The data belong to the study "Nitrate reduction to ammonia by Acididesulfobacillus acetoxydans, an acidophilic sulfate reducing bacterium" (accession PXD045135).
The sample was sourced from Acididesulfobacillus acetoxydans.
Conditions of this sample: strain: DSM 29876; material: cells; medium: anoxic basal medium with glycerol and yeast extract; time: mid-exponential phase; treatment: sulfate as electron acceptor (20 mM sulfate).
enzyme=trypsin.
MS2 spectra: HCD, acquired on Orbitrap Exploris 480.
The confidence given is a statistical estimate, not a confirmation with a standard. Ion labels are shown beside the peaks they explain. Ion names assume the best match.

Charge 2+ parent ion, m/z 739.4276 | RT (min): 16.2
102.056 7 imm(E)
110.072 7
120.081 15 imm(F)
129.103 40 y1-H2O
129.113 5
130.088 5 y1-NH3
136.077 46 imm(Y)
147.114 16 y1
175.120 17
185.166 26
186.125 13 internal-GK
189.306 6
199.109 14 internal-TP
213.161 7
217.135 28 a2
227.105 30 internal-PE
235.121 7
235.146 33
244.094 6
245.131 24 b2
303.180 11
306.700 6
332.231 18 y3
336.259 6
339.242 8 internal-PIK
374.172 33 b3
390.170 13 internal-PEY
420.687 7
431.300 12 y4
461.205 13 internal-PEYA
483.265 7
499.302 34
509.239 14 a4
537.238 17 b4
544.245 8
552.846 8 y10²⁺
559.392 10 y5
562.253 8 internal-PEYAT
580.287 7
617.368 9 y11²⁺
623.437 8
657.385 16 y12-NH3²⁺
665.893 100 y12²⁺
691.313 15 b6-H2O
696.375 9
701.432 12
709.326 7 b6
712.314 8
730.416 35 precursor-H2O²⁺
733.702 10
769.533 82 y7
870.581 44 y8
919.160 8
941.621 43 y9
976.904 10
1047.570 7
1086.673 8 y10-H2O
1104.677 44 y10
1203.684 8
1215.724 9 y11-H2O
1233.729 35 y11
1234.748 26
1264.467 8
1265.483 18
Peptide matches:
1) FPEYATPIKVGKK	confident, 99%
PTMs: none
Elemental formula: C71H112N16O18
Calculated monoisotopic mass: 1476.8341 Da
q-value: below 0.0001
Order taken from the database: P7-I8, G11-K12